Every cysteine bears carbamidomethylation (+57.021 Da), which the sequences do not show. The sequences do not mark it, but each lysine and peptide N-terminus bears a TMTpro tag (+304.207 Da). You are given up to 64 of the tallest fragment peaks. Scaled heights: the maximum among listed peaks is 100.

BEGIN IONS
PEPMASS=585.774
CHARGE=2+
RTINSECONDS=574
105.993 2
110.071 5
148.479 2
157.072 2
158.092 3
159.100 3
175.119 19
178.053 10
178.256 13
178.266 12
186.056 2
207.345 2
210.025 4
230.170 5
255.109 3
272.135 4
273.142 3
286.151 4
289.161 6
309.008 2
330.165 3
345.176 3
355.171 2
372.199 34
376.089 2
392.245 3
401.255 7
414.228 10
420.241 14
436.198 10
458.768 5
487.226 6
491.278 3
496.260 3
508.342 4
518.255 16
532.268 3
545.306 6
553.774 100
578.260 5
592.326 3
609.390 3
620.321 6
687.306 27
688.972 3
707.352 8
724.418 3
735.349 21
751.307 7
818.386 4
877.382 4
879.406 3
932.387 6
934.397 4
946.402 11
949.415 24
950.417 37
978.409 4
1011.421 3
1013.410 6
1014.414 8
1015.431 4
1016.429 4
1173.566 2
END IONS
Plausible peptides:
1. DAEDM(+15.99)NR (confidence 0.99)
Modifications: oxidation on M5; Formula: C39[13C]7H76N12[15N]2O19S; Backbone bonds with an ion: 6 of 6; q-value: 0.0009; Protein: Laminin subunit alpha-4 (Lama4, P97927); Protein positions: 494-500; Taxon: Mus musculus
Peak assignments: {"553.774": "prec-CH4SO++", "372.199": "y3-CH4SO", "687.306": "y6-CH4SO", "735.349": "b4", "175.119": "y1", "420.241": "b1", "436.198": "y3", "707.352": "a4", "751.307": "y6", "487.226": "y4-CH4SO", "289.161": "y2", "620.321": "b3", "272.135": "y2-NH3", "818.386": "b5-CH4SO", "978.409": "b6-H2O", "158.092": "y1-NH3", "592.326": "a3", "491.278": "b2", "392.245": "a1"}

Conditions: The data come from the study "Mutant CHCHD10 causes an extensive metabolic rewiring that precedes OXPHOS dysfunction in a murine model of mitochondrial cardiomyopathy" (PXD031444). This sample is of Mus musculus origin. Conditions of this sample: material: heart. Digestion protease: trypsin. The instrument in this experiment was Orbitrap Fusion Lumos; ions were fragmented by HCD.